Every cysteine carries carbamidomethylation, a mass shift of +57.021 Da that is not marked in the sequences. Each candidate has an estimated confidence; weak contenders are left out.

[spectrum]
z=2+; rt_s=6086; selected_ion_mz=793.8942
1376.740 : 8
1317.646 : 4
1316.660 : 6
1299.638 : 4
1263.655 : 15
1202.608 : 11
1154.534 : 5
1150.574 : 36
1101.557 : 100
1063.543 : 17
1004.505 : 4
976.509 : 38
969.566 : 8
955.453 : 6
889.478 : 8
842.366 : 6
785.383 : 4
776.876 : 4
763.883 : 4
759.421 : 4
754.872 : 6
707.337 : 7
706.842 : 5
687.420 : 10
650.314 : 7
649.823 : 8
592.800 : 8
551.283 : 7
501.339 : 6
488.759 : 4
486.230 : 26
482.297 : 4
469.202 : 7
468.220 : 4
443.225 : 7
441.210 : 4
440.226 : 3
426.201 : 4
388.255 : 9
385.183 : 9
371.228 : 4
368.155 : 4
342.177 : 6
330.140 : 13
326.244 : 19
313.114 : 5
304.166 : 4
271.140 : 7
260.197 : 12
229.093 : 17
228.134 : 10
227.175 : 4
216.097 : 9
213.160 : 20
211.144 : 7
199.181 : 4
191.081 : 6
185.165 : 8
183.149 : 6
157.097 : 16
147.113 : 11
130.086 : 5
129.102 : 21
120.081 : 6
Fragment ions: [(147.113, "y1 +K"), (260.197, "y2 +L"), (388.255, "y3 +Q"), (501.339, "y4 +L"), (687.420, "y5 +W"), (889.478, "y7 +SD"), (1004.505, "y8 +D"), (1101.557, "y9 +P"), (551.283, "y9++"), (1202.608, "y10 +T"), (1316.660, "y11 +N"), (157.097, "b1 +[Carbamyl]-L"), (271.140, "b2 +N"), (385.183, "b3 +N"), (486.230, "b4 +T"), (130.086, "y1-NH3"), (371.228, "y3-NH3"), (592.800, "y10-H2O++"), (649.823, "y11-H2O++"), (650.314, "y11-NH3++"), (706.842, "y12-H2O++"), (707.337, "y12-NH3++"), (368.155, "b3-NH3"), (468.220, "b4-H2O"), (469.202, "b4-NH3"), (129.102, "a1"), (785.383, "precursor-NH3++"), (216.097, "internal NT"), (229.093, "internal NN"), (330.140, "internal NNT")]
Putative peptide: [Carbamyl]-LNNTPDSDWLQLK - secure
Elemental formula: C69H107N19O24
Mass error: +0.1 ppm
Backbone bonds with an ion: 11 of 12
From protein: Zinc transporter ZIP10 (SLC39A10, Q9ULF5)
Organism: Homo sapiens

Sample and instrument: Sample organism: Homo sapiens. Digest: trypsin. The fragmentation method was HCD.